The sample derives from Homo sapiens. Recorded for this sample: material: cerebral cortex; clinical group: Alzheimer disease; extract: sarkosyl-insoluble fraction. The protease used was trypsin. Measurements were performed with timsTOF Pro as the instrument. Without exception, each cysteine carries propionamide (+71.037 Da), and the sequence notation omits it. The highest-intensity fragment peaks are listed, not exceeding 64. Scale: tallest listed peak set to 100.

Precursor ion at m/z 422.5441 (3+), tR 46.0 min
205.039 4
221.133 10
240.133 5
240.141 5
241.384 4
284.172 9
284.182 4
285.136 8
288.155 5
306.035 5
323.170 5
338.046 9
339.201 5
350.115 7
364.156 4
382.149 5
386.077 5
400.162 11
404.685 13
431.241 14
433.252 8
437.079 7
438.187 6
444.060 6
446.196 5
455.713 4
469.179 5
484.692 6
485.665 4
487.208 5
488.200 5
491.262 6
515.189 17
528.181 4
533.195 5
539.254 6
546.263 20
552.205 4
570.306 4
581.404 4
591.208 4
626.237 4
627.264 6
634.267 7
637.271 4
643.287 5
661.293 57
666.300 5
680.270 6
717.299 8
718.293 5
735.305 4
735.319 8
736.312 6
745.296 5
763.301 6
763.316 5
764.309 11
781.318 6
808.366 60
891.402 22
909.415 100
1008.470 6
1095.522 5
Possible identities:
#1 VASVTFDDFHK (confidence 99%)
Modifications: none; Formula: C58H84N14O18; Precursor mass error: +1.3 ppm; Protein match: Major vault protein (MVP, Q14764); Residues: 583-593; Taxon: Homo sapiens
Labelled peaks: 284.17 = y2, 431.24 = y3, 546.26 = y4, 661.29 = y5, 808.37 = y6, 404.69 = y6++, 909.42 = y7, 1008.47 = y8, 1095.52 = y9, 643.29 = y5-H2O, 891.40 = y7-H2O, 446.20 = y7-H2O++, 539.25 = y9-H2O++, 240.13 = b3-H2O, 339.20 = b4-H2O, 285.14 = internal FH, 288.16 = internal SVT, 400.16 = internal DFH, 515.19 = internal DDFH